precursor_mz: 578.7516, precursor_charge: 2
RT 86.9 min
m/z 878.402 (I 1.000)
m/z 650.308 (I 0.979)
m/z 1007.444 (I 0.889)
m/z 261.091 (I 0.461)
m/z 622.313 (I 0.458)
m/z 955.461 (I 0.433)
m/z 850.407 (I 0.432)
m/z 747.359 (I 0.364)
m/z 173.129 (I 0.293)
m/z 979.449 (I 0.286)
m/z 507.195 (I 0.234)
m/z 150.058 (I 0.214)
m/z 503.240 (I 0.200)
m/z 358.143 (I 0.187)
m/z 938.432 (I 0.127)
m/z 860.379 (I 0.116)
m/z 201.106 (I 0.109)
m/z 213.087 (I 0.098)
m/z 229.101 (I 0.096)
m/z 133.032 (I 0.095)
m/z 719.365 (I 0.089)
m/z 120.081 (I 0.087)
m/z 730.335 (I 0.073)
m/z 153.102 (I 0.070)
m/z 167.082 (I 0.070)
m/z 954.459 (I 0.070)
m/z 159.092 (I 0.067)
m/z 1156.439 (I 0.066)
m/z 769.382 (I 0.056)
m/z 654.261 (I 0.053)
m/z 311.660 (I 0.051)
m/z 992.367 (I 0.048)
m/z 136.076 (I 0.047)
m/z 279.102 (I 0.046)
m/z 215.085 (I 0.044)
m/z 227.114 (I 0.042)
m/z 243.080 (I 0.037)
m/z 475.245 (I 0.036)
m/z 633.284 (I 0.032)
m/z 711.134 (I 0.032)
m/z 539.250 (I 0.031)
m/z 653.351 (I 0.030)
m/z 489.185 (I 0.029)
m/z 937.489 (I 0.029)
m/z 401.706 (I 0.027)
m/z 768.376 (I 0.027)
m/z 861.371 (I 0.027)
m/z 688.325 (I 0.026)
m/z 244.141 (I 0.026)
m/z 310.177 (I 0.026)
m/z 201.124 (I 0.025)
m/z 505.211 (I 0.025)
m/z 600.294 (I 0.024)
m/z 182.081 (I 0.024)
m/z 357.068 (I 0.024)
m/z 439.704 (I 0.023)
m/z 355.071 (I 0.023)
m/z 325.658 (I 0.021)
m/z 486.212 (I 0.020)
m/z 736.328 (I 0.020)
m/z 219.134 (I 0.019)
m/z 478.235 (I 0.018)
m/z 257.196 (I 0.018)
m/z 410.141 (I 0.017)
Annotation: 120.081 is F immonium, 150.058 is y1, 201.106 is int PM-28, 227.114 is b2-17, 229.101 is int PM, 244.141 is b2, 261.091 is y2-18, 279.102 is y2, 325.658 is b5^2+, 358.143 is int PME, 410.141 is y3, 439.704 is b7^2+, 475.245 is a4, 486.212 is b4-17, 489.185 is y4-18, 503.240 is b4, 505.211 is int FPME, 507.195 is y4, 622.313 is a5, 633.284 is b5-17, 650.308 is b5, 654.261 is y5, 719.365 is a6, 730.335 is b6-17, 747.359 is b6, 850.407 is a7, 861.371 is b7-17, 878.402 is b7, 979.449 is a8, 1007.444 is b8
Peptide call: SRMQFPMEM, probability 99%
Chemical formula: C48H77N13O14S3
Precursor error: +1.0 ppm
Intensity explained: 75%
Backbone bonds with an ion: 6 of 8
Protein match: Collagen alpha-1(XVI) chain (COL16A1, Q07092)
Location: 1460-1468
Neutral mass: 1155.489 Da
Stretches of unproven order: S1-R2, M3-Q4

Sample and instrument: In terms of species, the sample is from Homo sapiens. Experimental condition: material: primary tumor tissue (colon); clinical group: colorectal adenocarcinoma; extract: HLA class I peptides (W6/32 immunoprecipitation). The peptides were measured without protease digestion. The measurements were made on Orbitrap Ascend.